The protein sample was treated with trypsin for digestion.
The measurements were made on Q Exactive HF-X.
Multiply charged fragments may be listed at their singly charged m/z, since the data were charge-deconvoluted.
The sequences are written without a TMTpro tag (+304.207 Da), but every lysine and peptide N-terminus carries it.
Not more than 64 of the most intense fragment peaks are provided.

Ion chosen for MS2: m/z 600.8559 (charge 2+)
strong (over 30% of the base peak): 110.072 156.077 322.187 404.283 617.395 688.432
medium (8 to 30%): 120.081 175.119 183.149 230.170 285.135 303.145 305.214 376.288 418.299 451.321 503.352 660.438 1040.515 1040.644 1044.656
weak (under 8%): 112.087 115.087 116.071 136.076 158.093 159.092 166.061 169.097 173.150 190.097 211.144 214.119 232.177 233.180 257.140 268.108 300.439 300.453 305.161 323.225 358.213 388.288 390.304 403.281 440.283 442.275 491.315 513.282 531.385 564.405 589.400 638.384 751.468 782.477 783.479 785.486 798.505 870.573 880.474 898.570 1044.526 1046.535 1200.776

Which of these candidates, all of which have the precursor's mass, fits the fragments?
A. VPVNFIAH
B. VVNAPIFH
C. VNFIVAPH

Candidate B.

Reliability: 99%
Ions assigned:
156.08 → y1
303.15 → y2
513.28 → y4
404.28 → b1
503.35 → b2
617.40 → b3
688.43 → b4
785.49 → b5
898.57 → b6
285.14 → y2-H2O
376.29 → a1
589.40 → a3
660.44 → a4
870.57 → a6
169.10 → int AP
183.15 → int PI-CO
211.14 → int PI
214.12 → int VN
358.21 → int PIF
110.07 → Imm-H
120.08 → Imm-F
305.21 → tag ion